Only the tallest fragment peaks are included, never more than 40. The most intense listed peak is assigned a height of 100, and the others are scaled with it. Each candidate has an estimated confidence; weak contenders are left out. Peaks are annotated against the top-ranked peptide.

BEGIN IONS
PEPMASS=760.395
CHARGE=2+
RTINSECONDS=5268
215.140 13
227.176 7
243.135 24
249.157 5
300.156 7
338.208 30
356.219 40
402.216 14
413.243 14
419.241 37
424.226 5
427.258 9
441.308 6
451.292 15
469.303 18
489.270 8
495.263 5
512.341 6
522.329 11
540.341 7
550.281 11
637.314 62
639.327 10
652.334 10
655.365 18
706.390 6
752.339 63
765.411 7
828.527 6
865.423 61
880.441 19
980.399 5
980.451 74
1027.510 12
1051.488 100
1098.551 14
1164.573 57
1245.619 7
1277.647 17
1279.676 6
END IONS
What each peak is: [(1051.488, "y9+"), (980.451, "y8+"), (752.339, "y6+"), (637.314, "y5+"), (865.423, "y7+"), (1164.573, "y10+"), (356.219, "b3+"), (419.241, "y3+"), (338.208, "b3-H2O+"), (243.135, "b2+"), (655.365, "b6+"), (469.303, "b4+"), (1277.647, "y11+"), (451.292, "b4-H2O+"), (402.216, "y3-NH3+"), (215.140, "a2+"), (522.329, "b5-H2O+"), (550.281, "y4+"), (639.327, "y11++"), (227.176, "int. LL"), (300.156, "int. LAD"), (540.341, "b5+"), (441.308, "a4+"), (512.341, "a5+")]
First choice: ELLLADLDSMPFR (99%)
Modifications: none; Elemental formula: C68H110N16O21S; Calculated monoisotopic mass: 1518.7752 Da; Matched intensity: 83%; Stretches of unproven order: E1-L2, P11-R13

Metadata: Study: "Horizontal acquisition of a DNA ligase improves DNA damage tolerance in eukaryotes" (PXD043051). Sample from Adineta vaga. Sample conditions: material: whole animal soluble protein extract. Protein cleavage by trypsin. MS instrument: timsTOF Pro.